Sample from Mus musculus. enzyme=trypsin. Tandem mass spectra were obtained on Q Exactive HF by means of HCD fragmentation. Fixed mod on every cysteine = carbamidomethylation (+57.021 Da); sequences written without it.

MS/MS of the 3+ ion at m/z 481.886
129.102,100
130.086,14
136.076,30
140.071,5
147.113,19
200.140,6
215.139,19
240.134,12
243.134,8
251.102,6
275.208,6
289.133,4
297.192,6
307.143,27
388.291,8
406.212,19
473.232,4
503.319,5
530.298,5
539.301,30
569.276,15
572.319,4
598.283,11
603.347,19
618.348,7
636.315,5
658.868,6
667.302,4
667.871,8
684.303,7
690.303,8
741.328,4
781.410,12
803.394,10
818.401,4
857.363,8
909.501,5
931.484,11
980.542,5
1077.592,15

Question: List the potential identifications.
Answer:
1) ETAKADSGDYVCK - near certain, 99%

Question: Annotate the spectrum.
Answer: 147.113: y1, 307.143: y2, 406.212: y3, 569.276: y4, 684.303: y5, 741.328: y6, 129.102: y1-H2O, 130.086: y1-NH3, 289.133: y2-H2O, 598.283: b6-H2O, 857.363: b9-H2O, 136.076: imm(Y)

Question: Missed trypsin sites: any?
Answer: 1 in total, after K4.

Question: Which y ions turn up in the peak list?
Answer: y1, y2, y3, y4, y5 and y6.

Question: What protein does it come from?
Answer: Titin (Ttn, A2ASS6), residues 9295 to 9307.

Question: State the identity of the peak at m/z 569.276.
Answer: The peak at m/z 569.276 is the ion y4, which here means the last 4 residues (YVCK), charge 1+.